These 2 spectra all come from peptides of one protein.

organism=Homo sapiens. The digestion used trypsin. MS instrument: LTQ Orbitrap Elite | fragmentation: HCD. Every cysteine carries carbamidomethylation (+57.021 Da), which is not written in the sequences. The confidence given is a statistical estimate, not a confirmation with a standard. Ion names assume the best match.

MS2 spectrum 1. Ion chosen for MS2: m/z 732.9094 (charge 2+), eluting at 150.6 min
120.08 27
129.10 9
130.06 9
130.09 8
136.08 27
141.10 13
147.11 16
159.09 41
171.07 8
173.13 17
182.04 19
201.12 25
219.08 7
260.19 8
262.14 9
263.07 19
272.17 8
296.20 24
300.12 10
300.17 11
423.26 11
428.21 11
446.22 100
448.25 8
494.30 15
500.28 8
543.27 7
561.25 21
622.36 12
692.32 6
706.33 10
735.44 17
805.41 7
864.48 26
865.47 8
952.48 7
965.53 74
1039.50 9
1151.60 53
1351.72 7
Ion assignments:
| m/z | ion |
|---|---|
| 147.11 | y1 +K |
| 260.19 | y2 +I |
| 423.26 | y3 +Y |
| 494.30 | y4 +A |
| 622.36 | y5 +Q |
| 735.44 | y6 +L |
| 864.48 | y7 +E |
| 965.53 | y8 +T |
| 1151.60 | y9 +W |
| 1351.72 | y11 +SI |
| 201.12 | b2 +LS |
| 500.28 | b4 +IW |
| 129.10 | y1-H2O |
| 130.09 | y1-NH3 |
| 296.20 | b3-H2O |
| 173.13 | a2 |
| 136.08 | imm Y |
| 159.09 | imm W |
Ranking: {"LSIWTELQAYIK": "99%"}

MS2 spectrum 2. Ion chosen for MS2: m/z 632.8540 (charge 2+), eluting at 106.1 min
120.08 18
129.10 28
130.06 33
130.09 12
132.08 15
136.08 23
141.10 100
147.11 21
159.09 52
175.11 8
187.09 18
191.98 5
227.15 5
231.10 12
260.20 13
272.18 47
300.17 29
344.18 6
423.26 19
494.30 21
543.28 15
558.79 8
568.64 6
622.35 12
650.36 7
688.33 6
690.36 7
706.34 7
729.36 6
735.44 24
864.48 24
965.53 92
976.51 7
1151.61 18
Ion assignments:
| m/z | ion |
|---|---|
| 147.11 | y1 +K |
| 260.20 | y2 +I |
| 423.26 | y3 +Y |
| 494.30 | y4 +A |
| 622.35 | y5 +Q |
| 735.44 | y6 +L |
| 864.48 | y7 +E |
| 965.53 | y8 +T |
| 1151.61 | y9 +W |
| 300.17 | b2 +IW |
| 129.10 | y1-H2O |
| 130.09 | y1-NH3 |
| 272.18 | a2 |
| 231.10 | internal TE |
| 344.18 | internal TEL |
| 136.08 | imm Y |
| 159.09 | imm W |
Ranking: {"IWTELQAYIK": "99%"}

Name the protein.
Adenylyl cyclase-associated protein 1 (CAP1, Q01518).

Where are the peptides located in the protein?
LSIWTELQAYIK (187-198), IWTELQAYIK (189-198).

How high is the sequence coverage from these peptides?
The protein has 475 residues and they cover 12 of them (3%).